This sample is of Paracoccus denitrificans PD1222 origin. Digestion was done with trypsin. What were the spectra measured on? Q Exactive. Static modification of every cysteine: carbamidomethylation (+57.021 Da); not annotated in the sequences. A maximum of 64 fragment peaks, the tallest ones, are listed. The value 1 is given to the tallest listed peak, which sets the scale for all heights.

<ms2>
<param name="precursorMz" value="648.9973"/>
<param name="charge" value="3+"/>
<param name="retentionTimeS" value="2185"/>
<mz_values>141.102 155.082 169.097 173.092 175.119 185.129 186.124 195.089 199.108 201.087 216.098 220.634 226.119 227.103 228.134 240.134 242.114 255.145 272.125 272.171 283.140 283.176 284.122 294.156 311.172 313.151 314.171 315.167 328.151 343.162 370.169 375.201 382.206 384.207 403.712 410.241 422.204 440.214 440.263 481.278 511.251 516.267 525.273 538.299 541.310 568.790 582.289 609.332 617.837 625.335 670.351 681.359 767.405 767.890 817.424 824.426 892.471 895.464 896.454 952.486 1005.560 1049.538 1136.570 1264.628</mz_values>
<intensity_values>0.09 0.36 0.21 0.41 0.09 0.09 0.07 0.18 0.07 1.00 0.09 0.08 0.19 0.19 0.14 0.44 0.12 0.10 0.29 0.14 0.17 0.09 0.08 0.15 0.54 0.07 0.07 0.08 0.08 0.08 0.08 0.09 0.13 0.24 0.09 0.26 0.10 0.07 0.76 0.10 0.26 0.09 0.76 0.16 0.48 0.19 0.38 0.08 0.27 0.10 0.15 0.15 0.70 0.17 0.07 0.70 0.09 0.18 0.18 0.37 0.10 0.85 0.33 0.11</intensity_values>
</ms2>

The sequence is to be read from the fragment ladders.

Precursor: m/z 648.9973; charge: 3+; neutral mass: 1943.970 Da.

y ions, from the C-terminus, starting at water plus a proton (19.018):
y1 175.119: +156.101 = R
y2 272.171: +97.052 = P
y4 440.263: +168.092 = a gap, perhaps A + P
y5 541.310: +101.047 = T
y6 670.351: +129.041 = E
y7 767.405: +97.054 = P
y8 824.426: +57.021 = G
y9 895.464: +71.038 = A
y10 952.486: +57.022 = G
y11 1049.538: +97.052 = P
y12 1136.570: +87.032 = S
y13 1264.628: +128.058 = Q
What is left from the last y ion to MH+: 680.35 = a gap (residues unknown)

Reading the b ions from the N-terminus, with a proton (1.007) as the start:
b2 201.087: +200.080 = a gap, perhaps A + E
b3 272.125: +71.038 = A
b5 440.214: +168.089 = a gap, perhaps A + P
b6 511.251: +71.037 = A
b7 582.289: +71.038 = A
b8 681.359: +99.070 = V
b10 896.454: +215.095 = a gap, perhaps N + T, or Q + S

These steps get as far as {200.080}A{168.089}AAVQSPGAGPET{168.092}PR, leaving the gaps open.

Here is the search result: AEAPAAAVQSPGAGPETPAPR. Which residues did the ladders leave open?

200.080 Da is AE, whose residues add up to 200.080.
168.089 Da is PA, whose residues add up to 168.090.
168.092 Da is PA, whose residues add up to 168.090.
Whole peptide: calculated 1943.970 Da, measured 1943.970.

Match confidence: 0.99
Peaks accounted for:
ion	m/z
int. AP-CO	141.102
int. PG	155.082
int. AP	169.097
a2	173.092
y1	175.119
int. TP	199.108
b2	201.087
int. QS	216.098
y4²⁺	220.634
int. PGA	226.119
int. PE	227.103
int. VQ	228.134
int. APA	240.134
int. SPG	242.114
y2-NH3	255.145
b3	272.125
y2	272.171
int. PGAG	283.140
int. GPE	284.122
int. APAA	311.172
int. QSP	313.151
int. VQS	315.167
int. PET	328.151
int. QSPG	370.169
y7-H2O²⁺	375.201
y7²⁺	384.207
y8-H2O²⁺	403.712
int. PAAAV	410.241
b5-H2O	422.204
b5	440.214
y4	440.263
b6	511.251
y11-H2O²⁺	516.267
y11²⁺	525.273
int. PAAAVQ	538.299
y5	541.310
y12²⁺	568.790
b7	582.289
y6	670.351
b8	681.359
y7	767.405
y8	824.426
y9	895.464
b10	896.454
y10	952.486
y11	1049.538
y12	1136.570
y13	1264.628